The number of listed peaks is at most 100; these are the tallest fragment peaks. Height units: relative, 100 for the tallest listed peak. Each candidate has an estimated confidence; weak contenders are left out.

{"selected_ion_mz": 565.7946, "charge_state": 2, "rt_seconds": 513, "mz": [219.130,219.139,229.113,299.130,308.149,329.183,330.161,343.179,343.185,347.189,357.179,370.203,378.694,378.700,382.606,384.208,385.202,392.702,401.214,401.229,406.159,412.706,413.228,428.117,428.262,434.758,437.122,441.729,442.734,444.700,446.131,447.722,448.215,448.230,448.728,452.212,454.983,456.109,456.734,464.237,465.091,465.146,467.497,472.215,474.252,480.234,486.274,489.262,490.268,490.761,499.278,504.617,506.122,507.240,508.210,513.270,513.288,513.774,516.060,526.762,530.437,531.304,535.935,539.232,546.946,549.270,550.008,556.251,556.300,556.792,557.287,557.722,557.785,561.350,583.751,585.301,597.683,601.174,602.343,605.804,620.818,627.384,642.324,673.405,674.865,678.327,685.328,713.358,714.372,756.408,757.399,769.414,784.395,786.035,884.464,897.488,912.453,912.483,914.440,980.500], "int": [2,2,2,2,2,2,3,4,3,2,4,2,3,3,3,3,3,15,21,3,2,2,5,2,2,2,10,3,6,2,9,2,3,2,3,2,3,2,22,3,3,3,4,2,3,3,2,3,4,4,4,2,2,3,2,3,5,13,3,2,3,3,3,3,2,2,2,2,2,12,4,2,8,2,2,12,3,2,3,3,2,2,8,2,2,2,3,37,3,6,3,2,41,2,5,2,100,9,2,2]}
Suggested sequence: VERAEGAAQLS
Certainty: very high, 99%
Other candidates: n/a
Mods: none
Theoretical neutral mass: 1129.5728 Da
Intensity explained: 52%
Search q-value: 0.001
Protein match: Bcl-2-like protein 13 (Bcl2l13, P59017)
Organism: Mus musculus
Order not shown by the fragments: V1-E5
Identified fragments:
912.453	b(9)
784.395	b(8)
713.358	b(7)
456.734	b(9)(2+)
392.702	b(8)(2+)
585.301	b(5)
556.792	parent-H2O(2+)
642.324	b(6)
442.734	y(9)-H2O(2+)
884.464	y(9)-H2O
557.287	parent-NH3(2+)
357.179	b(7)(2+)
513.270	b(10)(2+)
330.161	y(3)-NH3
448.215	b(9)-NH3(2+)
489.262	y(5)
219.130	y(2)
447.722	b(9)-H2O(2+)
329.183	y(3)-H2O
347.189	y(3)

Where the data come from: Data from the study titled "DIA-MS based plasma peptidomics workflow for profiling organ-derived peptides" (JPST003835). Sample species: Mus musculus. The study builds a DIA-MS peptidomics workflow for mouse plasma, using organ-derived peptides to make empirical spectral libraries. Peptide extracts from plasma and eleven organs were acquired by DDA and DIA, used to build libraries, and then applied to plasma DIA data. The sample: material: muscle; extract: endogenous peptide extract. Keep in mind that nobody digested this sample with a protease before measuring it. The experiment used timsTOF HT as its mass spectrometer.